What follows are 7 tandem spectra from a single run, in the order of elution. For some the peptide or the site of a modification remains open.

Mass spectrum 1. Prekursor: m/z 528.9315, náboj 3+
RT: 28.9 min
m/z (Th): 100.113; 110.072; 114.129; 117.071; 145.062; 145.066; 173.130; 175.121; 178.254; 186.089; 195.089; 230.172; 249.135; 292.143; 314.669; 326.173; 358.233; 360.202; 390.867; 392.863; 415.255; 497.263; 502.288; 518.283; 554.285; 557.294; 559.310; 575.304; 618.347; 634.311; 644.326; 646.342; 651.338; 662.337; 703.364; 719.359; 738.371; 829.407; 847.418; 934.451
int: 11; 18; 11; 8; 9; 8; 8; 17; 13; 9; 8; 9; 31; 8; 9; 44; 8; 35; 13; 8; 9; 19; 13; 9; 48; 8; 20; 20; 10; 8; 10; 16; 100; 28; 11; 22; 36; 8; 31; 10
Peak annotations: no ion series assigned
Best hit: unassigned

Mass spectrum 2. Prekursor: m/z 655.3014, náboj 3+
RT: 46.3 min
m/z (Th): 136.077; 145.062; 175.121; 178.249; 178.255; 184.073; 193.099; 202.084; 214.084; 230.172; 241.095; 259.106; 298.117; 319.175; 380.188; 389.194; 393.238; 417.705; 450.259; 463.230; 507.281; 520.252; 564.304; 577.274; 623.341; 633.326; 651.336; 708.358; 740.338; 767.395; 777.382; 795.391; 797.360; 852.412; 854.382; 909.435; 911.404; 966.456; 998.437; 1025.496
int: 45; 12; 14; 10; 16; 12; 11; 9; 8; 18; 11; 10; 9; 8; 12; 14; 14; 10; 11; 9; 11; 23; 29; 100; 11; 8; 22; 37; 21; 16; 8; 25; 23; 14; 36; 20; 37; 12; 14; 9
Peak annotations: y1 175.121, y3 319.175, y5 463.230, y6 520.252, y7 577.274, y8 740.338, y9 797.360, y10 854.382, y11 911.404, y12 998.437, b7 795.391, b8 852.412, b9 909.435, b10 966.456, b7-H2O 777.382, a7 767.395, internal SG 145.062, internal SGG-H2O 184.073, internal SGG 202.084, internal GGGS 259.106, imm Y 136.077, cleaved tag 230.172
Best hit: [TMT6plex]-GSGGSYGGGGSGGGYGGGSGSR
Posterior probability: 0.95
Next best: [TMT6plex]-GSGGYSGGGGSGGGYGGGSGSR (0.05)
These differ by one swap of neighbours.

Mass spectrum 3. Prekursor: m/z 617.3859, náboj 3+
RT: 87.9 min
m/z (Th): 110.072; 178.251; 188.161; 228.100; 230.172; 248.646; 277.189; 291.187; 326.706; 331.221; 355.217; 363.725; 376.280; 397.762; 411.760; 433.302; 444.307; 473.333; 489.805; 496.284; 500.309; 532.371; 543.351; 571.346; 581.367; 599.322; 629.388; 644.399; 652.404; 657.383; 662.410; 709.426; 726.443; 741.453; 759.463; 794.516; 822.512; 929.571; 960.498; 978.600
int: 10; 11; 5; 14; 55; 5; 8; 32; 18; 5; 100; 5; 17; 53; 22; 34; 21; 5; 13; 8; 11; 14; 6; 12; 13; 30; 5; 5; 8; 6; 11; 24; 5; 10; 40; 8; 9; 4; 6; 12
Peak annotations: y1 376.280, y2 433.302, y3 532.371, y5 759.463, y7 929.571, b1 331.221, b2 444.307, b3 581.367, b3 2+ 291.187, b4 652.404, b4 2+ 326.706, b5 709.426, b5 2+ 355.217, b6 822.512, b6 2+ 411.760, b8 978.600, b8 2+ 489.805, y4-NH3 629.388, a6 794.516, internal P[Oxidation]N 228.100, imm H 110.072, cleaved tag 230.172
Best hit: [TMT6plex]-TLHAGIVGLP[Oxidation]NVGK[TMT6plex]
Posterior probability: 0.70
Next best: something unlisted (0.30)

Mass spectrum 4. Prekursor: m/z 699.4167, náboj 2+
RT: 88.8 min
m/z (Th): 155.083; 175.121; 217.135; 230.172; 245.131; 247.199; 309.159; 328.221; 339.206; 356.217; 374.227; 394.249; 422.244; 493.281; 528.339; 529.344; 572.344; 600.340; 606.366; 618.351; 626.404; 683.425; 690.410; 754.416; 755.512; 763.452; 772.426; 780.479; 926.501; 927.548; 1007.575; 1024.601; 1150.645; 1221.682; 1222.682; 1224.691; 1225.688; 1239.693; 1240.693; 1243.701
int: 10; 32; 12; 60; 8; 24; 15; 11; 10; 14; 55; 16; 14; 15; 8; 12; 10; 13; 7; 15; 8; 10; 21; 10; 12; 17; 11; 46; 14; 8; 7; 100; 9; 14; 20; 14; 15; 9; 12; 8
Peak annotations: no ion series assigned
Best hit: unknown

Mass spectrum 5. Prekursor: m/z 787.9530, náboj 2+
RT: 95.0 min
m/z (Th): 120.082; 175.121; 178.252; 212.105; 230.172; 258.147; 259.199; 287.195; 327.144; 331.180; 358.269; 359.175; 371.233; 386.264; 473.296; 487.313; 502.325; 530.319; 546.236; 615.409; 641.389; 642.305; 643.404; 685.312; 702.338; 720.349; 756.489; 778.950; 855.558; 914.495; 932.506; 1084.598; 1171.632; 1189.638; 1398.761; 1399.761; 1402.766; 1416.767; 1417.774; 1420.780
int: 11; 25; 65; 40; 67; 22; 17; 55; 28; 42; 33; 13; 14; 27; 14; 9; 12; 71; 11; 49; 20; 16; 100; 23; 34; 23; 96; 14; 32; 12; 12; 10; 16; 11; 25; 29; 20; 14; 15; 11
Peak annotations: y1 175.121, y7 720.349, y9 932.506, y12 1189.638, b1 287.195, b2 386.264, b3 473.296, b4 530.319, b5 643.404, b6 756.489, b7 855.558, y12-H2O 1171.632, a1 259.199, a2 358.269, a4 502.325, a5 615.409, precursor-H2O 2+ 778.950, internal SGI 258.147, internal SGIL 371.233, internal P[Oxidation]GGFGN 546.236, imm F 120.082, cleaved tag 230.172
Best hit: [TMT6plex]-GVSGILVP[Oxidation]GGFGNR
Posterior probability: 0.70
Next best: something unlisted (0.30)

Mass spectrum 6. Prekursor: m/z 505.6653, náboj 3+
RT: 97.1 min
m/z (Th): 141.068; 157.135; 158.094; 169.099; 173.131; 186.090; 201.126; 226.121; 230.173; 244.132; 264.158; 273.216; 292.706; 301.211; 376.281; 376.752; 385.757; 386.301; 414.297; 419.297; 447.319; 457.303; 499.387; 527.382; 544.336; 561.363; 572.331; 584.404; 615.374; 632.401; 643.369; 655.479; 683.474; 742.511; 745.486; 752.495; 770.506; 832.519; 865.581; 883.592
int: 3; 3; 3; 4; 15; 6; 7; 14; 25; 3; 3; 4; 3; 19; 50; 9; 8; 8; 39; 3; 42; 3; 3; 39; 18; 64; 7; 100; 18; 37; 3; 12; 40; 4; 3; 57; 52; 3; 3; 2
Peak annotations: y1 376.281, y2 447.319, y3 561.363, y4 632.401, y5 745.486, y6 832.519, b1 301.211, b2 414.297, b3 527.382, b4 584.404, b5 683.474, b6 770.506, b7 883.592, y3-NH3 544.336, y4-NH3 615.374, b6-H2O 752.495, b7-H2O 865.581, a1 273.216, a2 386.301, a3 499.387, a5 655.479, a6 742.511, internal AN-CO 158.094, internal SL-CO 173.131, internal AN 186.090, internal SL 201.126, internal GVS-H2O 226.121, internal GVS 244.132, cleaved tag 230.173
Best hit: [TMT6plex]-AILGVSLANAK[TMT6plex]
Posterior probability: 0.99

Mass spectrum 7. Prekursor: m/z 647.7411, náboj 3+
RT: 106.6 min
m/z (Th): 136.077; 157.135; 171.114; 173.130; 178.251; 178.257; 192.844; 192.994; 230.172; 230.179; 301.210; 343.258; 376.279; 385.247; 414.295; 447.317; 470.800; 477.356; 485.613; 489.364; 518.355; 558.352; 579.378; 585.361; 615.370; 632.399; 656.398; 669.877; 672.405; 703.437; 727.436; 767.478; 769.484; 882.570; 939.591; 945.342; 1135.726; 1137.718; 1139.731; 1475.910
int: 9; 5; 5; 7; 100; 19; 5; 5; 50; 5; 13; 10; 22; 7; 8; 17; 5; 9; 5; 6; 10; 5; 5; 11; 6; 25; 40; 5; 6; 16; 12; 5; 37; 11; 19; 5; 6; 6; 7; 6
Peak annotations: y2 447.317, y3 518.355, y4 632.399, y5 703.437, b1 343.258, b4 585.361, b5 656.398, b6 769.484, b7 882.570, b8 939.591, y4-NH3 615.370, y13-NH3 2+ 727.436, cleaved tag 230.172
Best hit: [TMT6plex]-LGANAILGVSLANAK[TMT6plex]A
Posterior probability: 0.98

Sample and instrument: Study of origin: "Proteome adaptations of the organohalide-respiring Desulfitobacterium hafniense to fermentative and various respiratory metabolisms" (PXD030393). Source species: Desulfitobacterium hafniense DCB-2. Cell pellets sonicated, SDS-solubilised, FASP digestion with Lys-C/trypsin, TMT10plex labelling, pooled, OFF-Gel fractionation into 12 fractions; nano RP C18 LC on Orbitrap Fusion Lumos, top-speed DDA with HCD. Conditions of this sample: strain: DCB-2; material: cells; extract: OFF-Gel peptide fraction; fraction: 12. Digestion protease: trypsin. Instrument: Orbitrap Fusion Lumos (fragmentation by HCD).